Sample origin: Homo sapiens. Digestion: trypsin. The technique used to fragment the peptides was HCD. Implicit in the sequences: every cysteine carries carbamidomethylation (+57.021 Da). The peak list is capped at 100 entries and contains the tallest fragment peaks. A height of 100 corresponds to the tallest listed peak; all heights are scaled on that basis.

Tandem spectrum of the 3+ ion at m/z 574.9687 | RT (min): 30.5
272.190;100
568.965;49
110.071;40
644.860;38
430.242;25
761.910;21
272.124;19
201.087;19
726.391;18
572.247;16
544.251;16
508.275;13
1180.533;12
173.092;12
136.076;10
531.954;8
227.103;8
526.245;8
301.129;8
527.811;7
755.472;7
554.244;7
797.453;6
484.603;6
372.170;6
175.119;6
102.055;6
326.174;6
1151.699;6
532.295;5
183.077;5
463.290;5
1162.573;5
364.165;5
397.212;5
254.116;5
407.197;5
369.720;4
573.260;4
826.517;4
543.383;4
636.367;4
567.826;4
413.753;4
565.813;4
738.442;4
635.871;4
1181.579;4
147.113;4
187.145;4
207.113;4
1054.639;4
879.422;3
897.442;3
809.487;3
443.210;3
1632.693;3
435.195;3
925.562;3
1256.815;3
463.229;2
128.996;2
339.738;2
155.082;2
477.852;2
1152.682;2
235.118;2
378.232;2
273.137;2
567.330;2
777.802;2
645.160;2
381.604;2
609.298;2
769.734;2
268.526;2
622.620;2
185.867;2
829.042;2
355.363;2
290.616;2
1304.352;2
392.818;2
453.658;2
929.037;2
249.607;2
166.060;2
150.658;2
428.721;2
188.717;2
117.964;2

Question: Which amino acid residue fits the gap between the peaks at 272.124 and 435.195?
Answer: The step is 163.071; tyrosine (Y) has residue mass 163.063 and matches it.

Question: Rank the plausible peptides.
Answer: EAAYHPEVAPDVRLR (0.99)

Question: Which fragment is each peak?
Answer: 102.055 a1; 110.071 imm(H); 136.076 imm(Y); 173.092 a2; 175.119 y1; 183.077 b2-H2O; 201.087 b2; 227.103 internal PE; 235.118 internal HP; 254.116 b3-H2O; 272.124 b3; 272.190 y4++; 273.137 internal YH-CO; 301.129 internal YH; 326.174 internal PEV; 364.165 internal HPE; 369.720 y6-NH3++; 378.232 y6++; 413.753 y7++; 435.195 b4; 463.229 internal HPEV; 463.290 y8++; 508.275 y13+++; 527.811 y9++; 531.954 y14+++; 544.251 a5; 554.244 b5-H2O; 567.330 y10-H2O++; 567.826 y10-NH3++; 568.965 parent-H2O+++; 572.247 b5; 644.860 y11++; 726.391 y12++; 761.910 y13++; 925.562 y8; 1180.533 b11